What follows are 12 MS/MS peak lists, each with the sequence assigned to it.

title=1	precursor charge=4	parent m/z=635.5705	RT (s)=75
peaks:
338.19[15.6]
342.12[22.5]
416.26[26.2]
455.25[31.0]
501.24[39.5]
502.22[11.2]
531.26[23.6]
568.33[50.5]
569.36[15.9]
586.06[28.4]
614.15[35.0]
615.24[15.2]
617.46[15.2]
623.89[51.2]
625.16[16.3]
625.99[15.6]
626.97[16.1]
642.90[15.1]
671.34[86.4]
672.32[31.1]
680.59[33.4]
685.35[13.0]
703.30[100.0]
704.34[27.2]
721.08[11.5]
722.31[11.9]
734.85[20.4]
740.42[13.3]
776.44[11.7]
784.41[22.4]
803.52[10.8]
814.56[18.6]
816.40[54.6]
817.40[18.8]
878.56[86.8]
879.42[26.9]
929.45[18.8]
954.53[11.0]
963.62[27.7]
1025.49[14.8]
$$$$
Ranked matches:
- IVGSPDLKPETSESWELGLYYR, 0.90
Fragment assignments: y2 338.19; y3 501.24; y4 614.15; y5 671.34; y6 784.41; y15²⁺ 929.45; b14²⁺ 721.08; b16²⁺ 878.56; b18²⁺ 963.62; b18-H2O²⁺ 954.53; y3 13C 502.22; y4 13C 615.24; y5 13C 672.32

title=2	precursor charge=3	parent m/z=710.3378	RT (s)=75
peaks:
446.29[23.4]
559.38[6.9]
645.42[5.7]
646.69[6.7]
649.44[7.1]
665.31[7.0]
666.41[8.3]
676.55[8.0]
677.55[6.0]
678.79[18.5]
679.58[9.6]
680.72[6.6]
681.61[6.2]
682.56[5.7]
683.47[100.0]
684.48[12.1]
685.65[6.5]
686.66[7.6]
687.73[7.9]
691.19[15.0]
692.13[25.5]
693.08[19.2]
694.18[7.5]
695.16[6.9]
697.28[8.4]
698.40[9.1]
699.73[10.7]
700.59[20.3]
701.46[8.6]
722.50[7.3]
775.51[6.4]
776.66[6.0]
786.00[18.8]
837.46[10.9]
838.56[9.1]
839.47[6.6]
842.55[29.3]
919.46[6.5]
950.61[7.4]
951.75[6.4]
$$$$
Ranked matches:
- YLTQAGEGVMELDYLPSDK, 0.90
Fragment assignments: y4 446.29; y6 722.50; y7 837.46; y8 950.61; y12²⁺ 683.47; b9 919.46; b14²⁺ 786.00; b15²⁺ 842.55

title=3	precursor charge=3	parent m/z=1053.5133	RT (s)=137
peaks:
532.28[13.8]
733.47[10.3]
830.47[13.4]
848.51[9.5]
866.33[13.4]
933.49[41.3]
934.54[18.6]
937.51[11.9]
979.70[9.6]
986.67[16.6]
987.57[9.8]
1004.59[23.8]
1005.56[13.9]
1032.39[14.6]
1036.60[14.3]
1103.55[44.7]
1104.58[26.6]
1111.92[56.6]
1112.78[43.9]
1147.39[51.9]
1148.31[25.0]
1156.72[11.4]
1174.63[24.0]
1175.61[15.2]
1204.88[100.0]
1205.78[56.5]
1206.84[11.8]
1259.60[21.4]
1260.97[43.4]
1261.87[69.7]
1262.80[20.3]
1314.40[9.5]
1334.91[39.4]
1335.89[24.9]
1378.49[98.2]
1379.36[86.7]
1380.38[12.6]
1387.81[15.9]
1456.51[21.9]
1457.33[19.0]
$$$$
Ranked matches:
- SC[Carbamidomethyl]GVSFLDAPEEIFATVLNYLGKDPNSSK, 0.85
Fragment assignments: y5 532.28; y20²⁺ 1111.92; y21²⁺ 1147.39; y22²⁺ 1204.88; y23²⁺ 1260.97; y24²⁺ 1334.91; y25²⁺ 1378.49; y27²⁺ 1456.51; b8 866.33; b9 937.51; b24²⁺ 1314.40; b7-H2O 733.47; b8-H2O 848.51

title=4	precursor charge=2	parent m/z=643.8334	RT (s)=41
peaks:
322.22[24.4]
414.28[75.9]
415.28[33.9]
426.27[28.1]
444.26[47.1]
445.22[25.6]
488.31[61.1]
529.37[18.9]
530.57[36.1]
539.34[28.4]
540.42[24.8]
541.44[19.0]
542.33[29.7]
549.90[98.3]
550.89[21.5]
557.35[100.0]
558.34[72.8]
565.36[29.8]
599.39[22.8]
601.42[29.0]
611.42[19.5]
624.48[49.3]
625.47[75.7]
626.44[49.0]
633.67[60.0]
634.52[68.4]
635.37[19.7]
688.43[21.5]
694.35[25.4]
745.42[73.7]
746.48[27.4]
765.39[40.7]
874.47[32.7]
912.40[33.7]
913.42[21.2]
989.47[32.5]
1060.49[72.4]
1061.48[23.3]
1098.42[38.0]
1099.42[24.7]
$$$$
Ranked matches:
- LLADEGSINAQR, 0.99
Fragment assignments: y4 488.31; y5 601.42; y6 688.43; y7 745.42; y8 874.47; y9 989.47; y10 1060.49; b5 542.33; b6 599.39; p-H2O²⁺ 634.52; y7 13C 746.48; y10 13C 1061.48

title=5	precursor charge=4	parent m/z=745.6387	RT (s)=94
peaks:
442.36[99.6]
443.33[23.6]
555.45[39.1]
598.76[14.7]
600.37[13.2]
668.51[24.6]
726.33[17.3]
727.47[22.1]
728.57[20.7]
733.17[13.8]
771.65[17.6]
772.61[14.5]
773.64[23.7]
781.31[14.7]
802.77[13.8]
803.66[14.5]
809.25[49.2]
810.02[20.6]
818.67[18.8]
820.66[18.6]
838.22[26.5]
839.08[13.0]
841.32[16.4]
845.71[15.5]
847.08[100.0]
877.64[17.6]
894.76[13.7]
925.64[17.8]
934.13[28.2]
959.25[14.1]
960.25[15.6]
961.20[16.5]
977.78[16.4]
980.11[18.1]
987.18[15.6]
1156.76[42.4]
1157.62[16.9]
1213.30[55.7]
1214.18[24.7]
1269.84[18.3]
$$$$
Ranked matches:
- AGNEANRQELLTTLQNLSNDELLPVAR, 0.90
Fragment assignments: y4 442.36; y5 555.45; y6 668.51; b8 841.32; b15²⁺ 820.66; b16²⁺ 877.64; b17²⁺ 934.13; b18²⁺ 977.78; b21²⁺ 1156.76; b22²⁺ 1213.30

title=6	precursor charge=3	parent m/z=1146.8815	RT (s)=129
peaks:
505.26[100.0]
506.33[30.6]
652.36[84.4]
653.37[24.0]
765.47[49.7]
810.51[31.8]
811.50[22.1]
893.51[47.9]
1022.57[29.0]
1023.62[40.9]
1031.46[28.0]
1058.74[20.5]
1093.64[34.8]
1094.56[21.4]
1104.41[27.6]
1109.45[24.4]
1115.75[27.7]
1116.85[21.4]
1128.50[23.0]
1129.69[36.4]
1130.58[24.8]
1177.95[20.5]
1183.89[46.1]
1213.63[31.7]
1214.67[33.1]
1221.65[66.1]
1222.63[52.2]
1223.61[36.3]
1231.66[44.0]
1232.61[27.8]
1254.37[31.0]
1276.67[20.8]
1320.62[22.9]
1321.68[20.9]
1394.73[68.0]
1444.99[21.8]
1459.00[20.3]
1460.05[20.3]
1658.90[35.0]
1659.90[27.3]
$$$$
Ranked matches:
- AAQNAQDNFATVTQVVSADWVEAEQLFGC[Carbamidomethyl]LR, 0.90
Fragment assignments: y4 505.26; y5 652.36; y6 765.47; y7 893.51; y8 1022.57; y9 1093.64; y10 1222.63; y11 1321.68; b10 1031.46; b12 1231.66; b16 1658.90; b21²⁺ 1109.45; b12-H2O 1213.63; b27-H2O²⁺ 1459.00; y4 13C 506.33; y5 13C 653.37; y9 13C 1094.56; y10 13C 1223.61; b12 13C 1232.61; b16 13C 1659.90

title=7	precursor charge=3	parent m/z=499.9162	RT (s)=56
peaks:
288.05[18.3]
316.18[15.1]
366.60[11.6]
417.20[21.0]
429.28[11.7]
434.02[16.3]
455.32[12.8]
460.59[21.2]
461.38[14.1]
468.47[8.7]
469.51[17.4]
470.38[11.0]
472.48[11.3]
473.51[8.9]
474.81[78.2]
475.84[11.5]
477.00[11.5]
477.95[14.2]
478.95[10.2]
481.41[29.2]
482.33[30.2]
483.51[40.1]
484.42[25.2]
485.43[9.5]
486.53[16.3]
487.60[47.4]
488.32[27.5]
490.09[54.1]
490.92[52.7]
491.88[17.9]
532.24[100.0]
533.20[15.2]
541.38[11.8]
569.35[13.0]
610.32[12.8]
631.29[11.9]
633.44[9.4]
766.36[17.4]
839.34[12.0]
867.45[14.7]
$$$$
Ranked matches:
- [Gln->pyro-Glu]-QVLTHGFTVDGQGR, 0.98
Fragment assignments: y4 417.20; y5 532.24; y6 631.29; y6²⁺ 316.18; y7²⁺ 366.60; b7 766.36; b8 867.45; b9²⁺ 483.51; b10²⁺ 541.38; b9-H2O²⁺ 474.81; y5 13C 533.20

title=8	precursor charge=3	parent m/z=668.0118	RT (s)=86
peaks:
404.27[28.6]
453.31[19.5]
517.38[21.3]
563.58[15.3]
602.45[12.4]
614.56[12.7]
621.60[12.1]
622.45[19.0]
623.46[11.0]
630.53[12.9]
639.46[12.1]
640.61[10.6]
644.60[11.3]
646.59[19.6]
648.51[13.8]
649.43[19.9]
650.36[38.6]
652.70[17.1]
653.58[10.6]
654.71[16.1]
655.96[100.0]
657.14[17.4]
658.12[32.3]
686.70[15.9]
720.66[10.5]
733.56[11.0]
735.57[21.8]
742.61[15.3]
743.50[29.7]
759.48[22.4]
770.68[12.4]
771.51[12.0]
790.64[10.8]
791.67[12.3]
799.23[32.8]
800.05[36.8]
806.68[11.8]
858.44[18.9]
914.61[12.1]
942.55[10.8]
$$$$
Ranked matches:
- QQQSALNSTWVELLQTR, 0.90
Fragment assignments: y3 404.27; y4 517.38; y5 630.53; y6 759.48; y7 858.44; b11²⁺ 622.45; b13²⁺ 743.50; b14²⁺ 800.05; b16²⁺ 914.61

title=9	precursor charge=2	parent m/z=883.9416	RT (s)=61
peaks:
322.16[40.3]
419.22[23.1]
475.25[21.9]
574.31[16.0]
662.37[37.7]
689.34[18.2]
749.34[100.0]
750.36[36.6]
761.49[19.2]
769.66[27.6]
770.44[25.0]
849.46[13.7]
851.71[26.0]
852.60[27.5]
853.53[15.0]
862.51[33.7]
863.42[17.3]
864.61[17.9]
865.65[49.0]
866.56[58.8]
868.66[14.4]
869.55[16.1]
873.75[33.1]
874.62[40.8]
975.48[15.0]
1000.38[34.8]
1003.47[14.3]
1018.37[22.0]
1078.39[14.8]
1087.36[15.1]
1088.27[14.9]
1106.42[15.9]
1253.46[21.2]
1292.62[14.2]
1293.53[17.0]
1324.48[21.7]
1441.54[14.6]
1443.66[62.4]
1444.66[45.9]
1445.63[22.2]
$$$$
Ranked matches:
- GAVVFDNTNFQVVNSR, 0.90
Fragment assignments: y4 475.25; y5 574.31; y7 849.46; y11 1293.53; b12 1292.62; y13-H2O²⁺ 761.49; p-H2O²⁺ 874.62

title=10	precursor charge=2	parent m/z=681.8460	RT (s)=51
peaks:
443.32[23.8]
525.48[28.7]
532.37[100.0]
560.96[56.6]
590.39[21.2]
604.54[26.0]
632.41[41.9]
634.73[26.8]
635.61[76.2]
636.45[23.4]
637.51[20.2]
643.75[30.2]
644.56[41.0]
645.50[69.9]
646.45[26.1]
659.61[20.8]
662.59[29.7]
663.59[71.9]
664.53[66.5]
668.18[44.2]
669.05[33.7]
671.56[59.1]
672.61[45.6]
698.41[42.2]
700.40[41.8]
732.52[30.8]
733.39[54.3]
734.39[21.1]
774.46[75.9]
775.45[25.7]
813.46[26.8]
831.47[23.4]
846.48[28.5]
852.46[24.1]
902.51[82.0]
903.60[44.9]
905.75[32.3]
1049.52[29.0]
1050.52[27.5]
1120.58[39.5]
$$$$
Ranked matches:
- EIAFQELGEQAK, 0.99
Fragment assignments: y5 532.37; y6 645.50; y7 774.46; y8 902.51; y9 1049.52; y9²⁺ 525.48; y10 1120.58; y10²⁺ 560.96; b7 831.47; b4-H2O 443.32; b6-H2O 700.40; b7-H2O 813.46; y6 13C 646.45; y7 13C 775.45; y8 13C 903.60

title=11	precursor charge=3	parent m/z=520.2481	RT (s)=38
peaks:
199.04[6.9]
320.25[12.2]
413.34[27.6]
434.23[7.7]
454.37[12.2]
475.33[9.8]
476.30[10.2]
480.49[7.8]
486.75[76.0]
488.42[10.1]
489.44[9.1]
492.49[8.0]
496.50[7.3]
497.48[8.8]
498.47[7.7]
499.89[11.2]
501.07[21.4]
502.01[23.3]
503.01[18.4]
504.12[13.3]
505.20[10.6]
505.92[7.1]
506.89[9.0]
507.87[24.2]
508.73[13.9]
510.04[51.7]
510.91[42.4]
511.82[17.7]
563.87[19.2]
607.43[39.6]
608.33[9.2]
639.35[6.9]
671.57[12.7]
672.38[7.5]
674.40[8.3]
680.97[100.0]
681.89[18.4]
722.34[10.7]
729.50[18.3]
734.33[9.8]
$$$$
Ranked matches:
- TPFSVSDADSYNKK, 0.90
Fragment assignments: y5 639.35; y5²⁺ 320.25; y7²⁺ 413.34; y10²⁺ 563.87; y11²⁺ 607.43; y12²⁺ 680.97; y12³⁺ 454.37; y13²⁺ 729.50; y13³⁺ 486.75; b2 199.04; b7 734.33

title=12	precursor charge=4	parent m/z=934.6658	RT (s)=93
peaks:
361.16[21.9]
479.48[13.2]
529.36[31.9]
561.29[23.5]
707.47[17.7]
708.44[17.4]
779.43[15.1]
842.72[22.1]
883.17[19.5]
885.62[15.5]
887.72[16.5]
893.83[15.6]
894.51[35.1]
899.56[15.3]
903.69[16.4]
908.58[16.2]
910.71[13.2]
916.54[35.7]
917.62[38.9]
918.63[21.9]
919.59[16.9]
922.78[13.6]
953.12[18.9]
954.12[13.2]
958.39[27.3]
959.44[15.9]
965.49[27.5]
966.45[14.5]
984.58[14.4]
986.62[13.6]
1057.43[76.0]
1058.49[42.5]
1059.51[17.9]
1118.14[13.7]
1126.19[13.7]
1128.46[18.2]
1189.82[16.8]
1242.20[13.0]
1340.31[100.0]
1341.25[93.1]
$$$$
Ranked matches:
- DQM[Oxidation]VGPWQVPVADC[Carbamidomethyl]AVTTASLDSYYGEAM[Oxidation]SIGER, 0.90
Fragment assignments: y3 361.16; y5 561.29; y7 779.43; y9 965.49; y10 1128.46; y16²⁺ 883.17; y23²⁺ 1242.20; y25²⁺ 1340.31; b8 958.39; b9 1057.43; b9²⁺ 529.36; b16²⁺ 885.62; b18²⁺ 986.62; b8 13C 959.44; y9 13C 966.45; b9 13C 1058.49

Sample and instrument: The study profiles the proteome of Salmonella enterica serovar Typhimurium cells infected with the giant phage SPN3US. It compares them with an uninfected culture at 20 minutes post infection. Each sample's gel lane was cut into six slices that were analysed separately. The enzyme used for digestion was trypsin. Instrument for these spectra: LTQ Orbitrap Velos. Low-resolution MS/MS; allow 0.5 m/z on fragment masses.